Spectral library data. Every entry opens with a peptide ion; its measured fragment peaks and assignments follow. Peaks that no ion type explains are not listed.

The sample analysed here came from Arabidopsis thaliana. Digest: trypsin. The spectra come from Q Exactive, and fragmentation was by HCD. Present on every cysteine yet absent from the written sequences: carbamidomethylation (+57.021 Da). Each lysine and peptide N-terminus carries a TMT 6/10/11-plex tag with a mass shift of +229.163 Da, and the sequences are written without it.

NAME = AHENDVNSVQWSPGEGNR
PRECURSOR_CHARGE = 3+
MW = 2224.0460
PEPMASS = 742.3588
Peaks
159.092,12% <immonium W>; 175.120,13% <y1>
202.084,5% <internal NS>; 230.172,8% <intact tag>
284.159,9% <b3++>; 315.155,5% <y6++>
341.182,18% <b4++>; 346.185,11% <y3>
389.690,7% <b5-H2O++>; 390.182,15% <b5-NH3++>
398.694,100% <b5++>; 438.269,14% <b2>
448.230,21% <b6++>; 496.743,7% <b7-NH3++>
505.251,26% <b7++>; 532.251,7% <y5>
539.762,31% <b8-H2O++>; 548.768,16% <b8++>
567.306,10% <b3>; 612.283,7% <y6-NH3>
629.303,38% <y6>; 681.359,6% <b4>
716.336,30% <y7>; 796.381,26% <b5>
895.456,10% <b6>; 902.415,31% <y8>
1009.501,7% <b7>; 1013.457,14% <y9-NH3>
1030.467,22% <y9>
$$$$
Conf.: 90%

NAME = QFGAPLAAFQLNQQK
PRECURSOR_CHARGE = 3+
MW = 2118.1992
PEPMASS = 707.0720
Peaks
120.080,84% <immonium F>; 183.149,11% <internal PL-CO>
191.118,8% <internal AF-CO>; 211.144,9% <internal PL>
219.112,6% <internal AF>; 230.169,45% <intact tag>
276.132,13% <internal FQ>; 282.181,10% <internal APL>
358.228,10% <b1>; 376.273,42% <y1>
377.282,9% <y1 isotope>; 487.310,7% <y2-NH3>
504.333,27% <y2>; 562.317,15% <b3>
605.359,11% <a4>; 632.390,16% <y3>
633.353,100% <b4>; 729.409,10% <y4-NH3>
730.409,11% <b5>; 746.432,26% <y4>
815.504,8% <a6>; 842.489,7% <y5-NH3>
843.488,33% <b6>; 859.515,16% <y5>
914.527,21% <b7>; 915.527,23% <b7 isotope>
985.566,26% <b8>; 986.564,31% <b8 isotope>
$$$$
Conf.: 99%

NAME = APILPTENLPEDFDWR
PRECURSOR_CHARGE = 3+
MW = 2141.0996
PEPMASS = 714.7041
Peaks
120.080,7% <immonium F>; 159.091,8% <immonium W>
171.112,9% <internal PT-CO>; 175.118,16% <y1>
181.096,20% <internal PT-H2O>; 183.149,6% <internal PI-CO>
199.107,22% <internal PT>; 211.144,6% <internal PI>
227.102,7% <internal PE>; 230.169,19% <intact tag>
273.212,8% <a1>; 301.205,28% <b1>
310.139,11% <internal PTE-H2O>; 328.150,7% <internal PTE>
342.128,9% <internal PED>; 361.196,78% <y2>
398.258,8% <b2>; 442.191,18% <internal PTEN>
483.348,15% <a3>; 511.342,49% <b3>
596.432,17% <a4>; 604.227,6% <internal PEDFD>
623.294,11% <y4>; 624.424,100% <b4>
738.320,7% <y5>; 867.358,7% <y6>
868.357,8% <y6 isotope>; 951.571,6% <b7>
964.411,38% <y7>; 965.414,43% <y7 isotope>
1065.601,8% <b8>; 1066.619,7% <b8 isotope>
$$$$
Conf.: 99%

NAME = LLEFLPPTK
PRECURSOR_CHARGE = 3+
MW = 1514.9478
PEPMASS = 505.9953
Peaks
120.083,34% <immonium F>; 230.174,30% <intact tag>
287.695,40% <y3++>; 315.262,23% <a1>
336.223,59% <y4++>; 343.260,34% <b1>
376.281,22% <y1>; 456.342,16% <b2>
477.331,29% <y2>; 557.394,14% <a3>
574.384,75% <y3>; 585.387,100% <b3>
671.441,30% <y4>; 704.461,20% <a4>
732.455,60% <b4>
$$$$
Conf.: 99%